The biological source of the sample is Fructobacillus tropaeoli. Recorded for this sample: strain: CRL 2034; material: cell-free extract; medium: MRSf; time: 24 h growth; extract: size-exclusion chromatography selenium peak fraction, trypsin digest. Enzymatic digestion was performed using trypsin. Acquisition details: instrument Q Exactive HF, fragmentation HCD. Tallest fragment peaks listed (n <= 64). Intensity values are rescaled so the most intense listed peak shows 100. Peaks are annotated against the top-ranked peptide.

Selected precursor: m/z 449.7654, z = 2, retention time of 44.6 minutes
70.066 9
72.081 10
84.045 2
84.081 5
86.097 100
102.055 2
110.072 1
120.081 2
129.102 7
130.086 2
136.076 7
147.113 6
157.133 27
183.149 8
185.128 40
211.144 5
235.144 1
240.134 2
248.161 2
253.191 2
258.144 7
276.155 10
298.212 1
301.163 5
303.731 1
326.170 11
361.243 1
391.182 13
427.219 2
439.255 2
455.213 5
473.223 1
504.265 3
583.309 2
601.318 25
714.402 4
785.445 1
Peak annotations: y(1) +K (147.113); y(2) +E (276.155); y(3) +D (391.182); y(4) +I (504.265); y(5) +P (601.318); y(5)^2 (301.163); y(6) +L (714.402); y(7) +A (785.445); b(2) +LA (185.128); b(3) +L (298.212); y(1)-H2O (129.102); y(1)-NH3 (130.086); y(2)-H2O (258.144); y(5)-H2O (583.309); a(2) (157.133); int LP-CO (183.149); int LP (211.144); int PID (326.170); int LPID (439.255); int PIDE (455.213); P immonium (70.066); E-H2O immonium (84.045); K-NH3 immonium (84.081); L/I immonium (86.097); E immonium (102.055)
Candidate: LALPIDEK
Probability: 99%
Next best: none
Chemical formula: C41H71N9O13
Theoretical neutral mass: 897.5171 Da
Mass error: -1.0 ppm
Backbone bonds with an ion: 7 of 7
Protein match: Phenylalanine--tRNA ligase beta subunit (pheT, A0A3F3H4E8)
Residues whose order the peaks leave open: none